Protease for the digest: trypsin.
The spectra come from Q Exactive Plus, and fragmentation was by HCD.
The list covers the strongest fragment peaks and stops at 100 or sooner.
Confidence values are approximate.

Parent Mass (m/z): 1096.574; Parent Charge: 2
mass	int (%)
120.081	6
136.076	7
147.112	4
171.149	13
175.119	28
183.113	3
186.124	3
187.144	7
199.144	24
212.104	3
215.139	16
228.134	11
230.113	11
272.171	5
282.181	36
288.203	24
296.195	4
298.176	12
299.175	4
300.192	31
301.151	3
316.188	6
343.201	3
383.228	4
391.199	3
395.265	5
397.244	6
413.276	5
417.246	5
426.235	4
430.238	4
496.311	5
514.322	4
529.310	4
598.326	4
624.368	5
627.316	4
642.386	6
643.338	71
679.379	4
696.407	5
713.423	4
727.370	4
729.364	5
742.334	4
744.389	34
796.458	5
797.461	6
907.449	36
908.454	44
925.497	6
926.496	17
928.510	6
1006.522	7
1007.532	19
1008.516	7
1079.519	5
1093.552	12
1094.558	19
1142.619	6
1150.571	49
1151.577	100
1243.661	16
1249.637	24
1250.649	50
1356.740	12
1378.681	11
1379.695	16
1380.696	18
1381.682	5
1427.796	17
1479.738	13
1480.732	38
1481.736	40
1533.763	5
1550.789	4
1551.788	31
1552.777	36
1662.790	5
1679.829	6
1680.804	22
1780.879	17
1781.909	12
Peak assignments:
  136.08 imm Y
  171.15 a2
  175.12 y1
  187.14 internal-TL-28
  199.14 b2
  212.10 internal-TQ-18
  215.14 internal-TL
  230.11 internal-TQ
  282.18 b3-18
  288.20 y2
  298.18 internal-TLT-18
  300.19 b3
  301.15 internal-TQA
  316.19 internal-TLT
  395.27 b4-18
  413.28 b4
  417.25 y3
  496.31 b5-18
  514.32 b5
  624.37 b6-18
  642.39 b6
  643.34 y5
  713.42 b7
  727.37 y6-17
  744.39 y6
  796.46 b8-18
  907.45 y7
  925.50 b9-18
  926.50 b9-17
  1006.52 y8
  1093.55 y9
  1150.57 y10
  1249.64 y11
  1378.68 y12
  1379.70 y12 13C
  1380.70 y12 13C2
  1479.74 y13
  1533.76 y14-17
  1550.79 y14
Likeliest peptide: VVTLTQATEVGSVYTPEEIR (prob. 99%)
Calculated mass: 2191.1372 Da | Explained intensity: 49% | Backbone bonds with an ion: 17 of 19 | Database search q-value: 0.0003